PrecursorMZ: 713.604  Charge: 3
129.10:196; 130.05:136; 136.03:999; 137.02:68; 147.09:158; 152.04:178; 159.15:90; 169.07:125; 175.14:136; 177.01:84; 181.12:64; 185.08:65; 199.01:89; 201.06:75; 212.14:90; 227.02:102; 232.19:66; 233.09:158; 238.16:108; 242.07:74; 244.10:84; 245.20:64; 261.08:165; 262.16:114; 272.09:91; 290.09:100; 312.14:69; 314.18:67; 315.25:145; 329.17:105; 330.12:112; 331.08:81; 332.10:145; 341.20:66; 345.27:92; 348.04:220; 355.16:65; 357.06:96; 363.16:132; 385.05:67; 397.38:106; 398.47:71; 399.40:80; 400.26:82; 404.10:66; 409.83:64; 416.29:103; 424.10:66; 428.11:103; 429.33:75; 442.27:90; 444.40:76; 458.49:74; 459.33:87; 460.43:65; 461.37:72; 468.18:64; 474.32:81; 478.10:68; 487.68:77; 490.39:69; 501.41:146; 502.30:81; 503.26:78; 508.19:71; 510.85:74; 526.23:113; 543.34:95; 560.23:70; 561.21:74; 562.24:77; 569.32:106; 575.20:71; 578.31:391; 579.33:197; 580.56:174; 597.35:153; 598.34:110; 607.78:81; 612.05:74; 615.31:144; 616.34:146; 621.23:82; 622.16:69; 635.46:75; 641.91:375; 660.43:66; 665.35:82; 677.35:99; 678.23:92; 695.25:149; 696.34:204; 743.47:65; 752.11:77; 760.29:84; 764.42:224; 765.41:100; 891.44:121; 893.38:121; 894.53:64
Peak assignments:
- 147.09: y1 +K
- 262.16: y2 +D
- 363.16: y3 +T
- 578.31: y5 +SQ
- 677.35: y6 +V
- 764.42: y7 +S
- 893.38: y8 +E
- 569.32: y10++ +DE
- 261.08: b2 +M[Oxidation]L
- 332.10: b3 +A
- 129.10: y1-H2O
- 314.18: b3-H2O
- 760.29: b7-H2O
- 233.09: a2
- 244.10: y2-H2O or b2-NH3
- 579.33: y5 isotope
- 765.41: y7 isotope
- 894.53: y8 isotope
Call: M[Oxidation]LAESDDS[Phospho]GDEESVSQTDK (prob. 55%); M[Oxidation]LAES[Phospho]DDSGDEESVSQTDK (prob. 45%)
From protein: Oxysterol-binding protein 1 (Osbp, Q3B7Z2)
Species: Mus musculus
Precursor neutral mass: 2137.790 Da

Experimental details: Taxonomy: Mus musculus. Instrument of acquisition: Orbitrap Fusion Lumos. MS2 resolution: low (0.5 m/z tolerance).